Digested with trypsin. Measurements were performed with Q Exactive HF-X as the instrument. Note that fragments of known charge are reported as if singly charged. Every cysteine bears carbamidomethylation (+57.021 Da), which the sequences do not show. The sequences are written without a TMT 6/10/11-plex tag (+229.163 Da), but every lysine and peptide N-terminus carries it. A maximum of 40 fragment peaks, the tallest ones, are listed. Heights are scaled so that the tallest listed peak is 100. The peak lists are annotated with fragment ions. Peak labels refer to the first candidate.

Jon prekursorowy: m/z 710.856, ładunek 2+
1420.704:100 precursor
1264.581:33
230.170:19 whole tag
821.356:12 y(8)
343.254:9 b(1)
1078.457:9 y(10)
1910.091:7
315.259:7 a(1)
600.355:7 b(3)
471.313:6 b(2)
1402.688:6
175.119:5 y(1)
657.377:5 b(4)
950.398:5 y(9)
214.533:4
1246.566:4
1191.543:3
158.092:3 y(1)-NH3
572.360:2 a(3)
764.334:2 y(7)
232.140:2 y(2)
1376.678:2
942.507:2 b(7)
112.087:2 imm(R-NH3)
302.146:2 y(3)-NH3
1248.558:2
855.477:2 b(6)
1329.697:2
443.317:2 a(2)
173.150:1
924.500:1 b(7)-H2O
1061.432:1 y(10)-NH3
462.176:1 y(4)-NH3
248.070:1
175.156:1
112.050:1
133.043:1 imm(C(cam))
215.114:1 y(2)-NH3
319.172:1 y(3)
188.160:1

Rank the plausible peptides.
LQEGPTSCSGR (99%)

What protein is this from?
Scavenger receptor cysteine-rich type 1 protein M130 (CD163, Q86VB7), residues 931 to 941.

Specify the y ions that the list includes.
y1, y2, y3, y7, y8, y9 and y10.

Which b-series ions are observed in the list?
b1, b2, b3, b4, b6 and b7.